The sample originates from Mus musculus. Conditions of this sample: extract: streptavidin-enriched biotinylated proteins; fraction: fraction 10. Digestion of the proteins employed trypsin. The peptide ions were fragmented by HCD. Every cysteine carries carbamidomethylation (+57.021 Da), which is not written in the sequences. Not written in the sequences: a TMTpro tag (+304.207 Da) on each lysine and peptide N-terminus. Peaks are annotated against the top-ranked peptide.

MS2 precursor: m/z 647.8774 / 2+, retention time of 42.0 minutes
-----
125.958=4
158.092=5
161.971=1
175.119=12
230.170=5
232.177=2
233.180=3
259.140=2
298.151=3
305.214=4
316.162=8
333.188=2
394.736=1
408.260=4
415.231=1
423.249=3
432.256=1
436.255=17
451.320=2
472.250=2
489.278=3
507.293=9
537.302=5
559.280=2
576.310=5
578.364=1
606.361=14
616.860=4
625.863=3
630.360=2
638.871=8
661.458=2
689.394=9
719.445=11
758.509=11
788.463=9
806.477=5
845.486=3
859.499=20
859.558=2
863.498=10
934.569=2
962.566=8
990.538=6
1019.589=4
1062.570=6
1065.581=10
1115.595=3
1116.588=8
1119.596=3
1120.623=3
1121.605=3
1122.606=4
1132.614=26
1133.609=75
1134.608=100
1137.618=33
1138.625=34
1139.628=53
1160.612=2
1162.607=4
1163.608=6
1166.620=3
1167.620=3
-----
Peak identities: 175.119 y1 +R; 333.188 y3 +GT; 432.256 y4 +V; 489.278 y5 +G; 576.310 y6 +S; 689.394 y7 +I; 788.463 y8 +V; 394.736 y8^2+; 859.499 y9 +A; 436.255 b1 +M; 507.293 b2 +A; 606.361 b3 +V; 719.445 b4 +I; 806.477 b5 +S; 863.498 b6 +G; 962.566 b7 +V; 1019.589 b8 +G; 158.092 y1-NH3; 259.140 y2-NH3; 316.162 y3-NH3; 415.231 y4-NH3; 472.250 y5-NH3; 559.280 y6-NH3; 845.486 b6-H2O; 408.260 a1; 578.364 a3; 934.569 a7; 638.871 precursor-H2O^2+; 305.214 tag ion
Interpretation: MAVISGVGTR (high)
Calculated mass: 1293.7399 Da
Error: +0.2 ppm
Share of listed intensity explained: 30%
Protein match: Elongator complex protein 3 (Elp3, Q9CZX0)
Precursor neutral mass: 1293.740 Da
Order not shown by the fragments: none